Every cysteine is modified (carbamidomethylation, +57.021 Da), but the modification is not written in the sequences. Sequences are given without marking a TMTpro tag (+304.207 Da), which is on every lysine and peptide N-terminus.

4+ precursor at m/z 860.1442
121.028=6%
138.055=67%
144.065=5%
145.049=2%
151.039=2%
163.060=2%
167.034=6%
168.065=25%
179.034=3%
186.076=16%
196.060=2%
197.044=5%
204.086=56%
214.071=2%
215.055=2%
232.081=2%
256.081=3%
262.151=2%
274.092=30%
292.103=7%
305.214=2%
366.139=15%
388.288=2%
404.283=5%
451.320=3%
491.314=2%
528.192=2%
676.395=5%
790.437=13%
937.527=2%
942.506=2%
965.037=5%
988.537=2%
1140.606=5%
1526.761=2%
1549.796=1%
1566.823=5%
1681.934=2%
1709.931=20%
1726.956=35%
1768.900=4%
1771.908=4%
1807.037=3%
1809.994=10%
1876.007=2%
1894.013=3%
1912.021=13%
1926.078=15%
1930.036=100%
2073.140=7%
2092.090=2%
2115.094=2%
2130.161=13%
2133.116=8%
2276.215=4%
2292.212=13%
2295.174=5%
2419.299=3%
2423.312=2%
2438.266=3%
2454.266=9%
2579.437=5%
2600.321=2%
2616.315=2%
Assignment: VSGQNPTSSN(HexNAc3Hex5NeuAc1)K
Conf.: highly likely
Calculated mass: 3436.5483 Da | Precursor mass error: -0.2 ppm | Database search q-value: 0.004 | Species: Rattus norvegicus
Peak annotations: HexNAc fragment oxonium = 138.055, HexNAc fragment oxonium = 144.065, HexNAc-2H2O oxonium = 168.065, HexNAc-H2O oxonium = 186.076, HexNAc oxonium = 204.086, NeuAc-H2O oxonium = 274.092, NeuAc oxonium = 292.103, intact tag = 305.214, HexHexNAc oxonium = 366.139, b1 = 404.283, y1 = 451.320, b2 = 491.314, Hex2HexNAc oxonium = 528.192, b4 = 676.395, b5 = 790.437, y6 = 937.527, b7 = 988.537, Y0 = 1726.956, Y1 = 1930.036, Y2 = 2133.116, Y3 = 2295.174

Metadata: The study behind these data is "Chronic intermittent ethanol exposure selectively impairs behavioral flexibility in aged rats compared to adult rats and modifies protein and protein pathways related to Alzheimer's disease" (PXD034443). The biological material was derived from Rattus norvegicus. Conditions of this sample: material: hippocampus; time: aged (70 weeks old at start); tmt mix: ethanol gavage and water gavage rats; fraction: 23. The protein sample was treated with trypsin for digestion. Spectra were acquired on Q Exactive HF.